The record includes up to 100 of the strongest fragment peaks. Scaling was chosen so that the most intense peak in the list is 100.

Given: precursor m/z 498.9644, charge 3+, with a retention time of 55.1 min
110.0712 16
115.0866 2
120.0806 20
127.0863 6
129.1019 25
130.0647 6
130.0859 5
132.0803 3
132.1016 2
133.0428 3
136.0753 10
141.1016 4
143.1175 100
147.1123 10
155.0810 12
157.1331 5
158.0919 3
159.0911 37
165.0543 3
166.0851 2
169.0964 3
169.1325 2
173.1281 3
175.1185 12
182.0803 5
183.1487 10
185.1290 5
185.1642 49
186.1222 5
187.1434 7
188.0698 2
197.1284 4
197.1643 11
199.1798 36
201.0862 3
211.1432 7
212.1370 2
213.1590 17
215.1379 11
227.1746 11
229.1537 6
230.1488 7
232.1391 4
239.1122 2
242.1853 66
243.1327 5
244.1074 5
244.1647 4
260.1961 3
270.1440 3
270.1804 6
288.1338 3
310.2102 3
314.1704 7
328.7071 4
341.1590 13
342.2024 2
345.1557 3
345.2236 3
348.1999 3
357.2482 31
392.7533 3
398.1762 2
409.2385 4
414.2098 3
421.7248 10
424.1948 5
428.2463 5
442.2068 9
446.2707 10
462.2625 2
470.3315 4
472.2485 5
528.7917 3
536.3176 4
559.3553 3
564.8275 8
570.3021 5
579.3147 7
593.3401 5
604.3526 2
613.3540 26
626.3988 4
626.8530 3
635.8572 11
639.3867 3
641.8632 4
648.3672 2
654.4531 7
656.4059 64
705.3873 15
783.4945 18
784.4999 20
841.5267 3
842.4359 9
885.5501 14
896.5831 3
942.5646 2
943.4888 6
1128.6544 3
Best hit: [+57.0215]-LVPGWTKPITIGR (55%)
Observed mass: 1493.871 Da
Fragment assignments: 175.1185 [y1]; 232.1391 [y2]; 345.2236 [y3]; 446.2707 [y4]; 559.3553 [y5]; 656.4059 [y6]; 328.7071 [y6++]; 784.4999 [y7]; 392.7533 [y7++]; 885.5501 [y8]; 536.3176 [y9++]; 1128.6544 [y10]; 564.8275 [y10++]; 613.3540 [y11++]; 409.2385 [y11+++]; 270.1804 [b2]; 158.0919 [y1-NH3]; 639.3867 [y6-NH3]; 604.3526 [y11-H2O++]; 143.1175 [a1]; 242.1853 [a2]; 127.0863 [internal PG-CO]; 155.0810 [internal PG]; 169.1325 [internal VP-CO]; 183.1487 [internal PI-CO]; 187.1434 [internal IT-CO]; 197.1284 [internal VP]; 211.1432 [internal PI]; 212.1370 [internal TK-H2O]; 215.1379 [internal IT]; 230.1488 [internal TK]; 244.1074 [internal GW]; 288.1338 [internal WT]; 341.1590 [internal PGW]; 345.1557 [internal GWT]; 442.2068 [internal PGWT]; 570.3021 [internal PGWTK]; 159.0911 [imm(W)]

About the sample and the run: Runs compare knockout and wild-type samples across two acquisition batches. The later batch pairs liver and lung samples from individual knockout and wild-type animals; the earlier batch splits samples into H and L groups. Conditions of this sample: genotype: wild type; material: lung. The digestion used trypsin. Method used for fragmentation: HCD.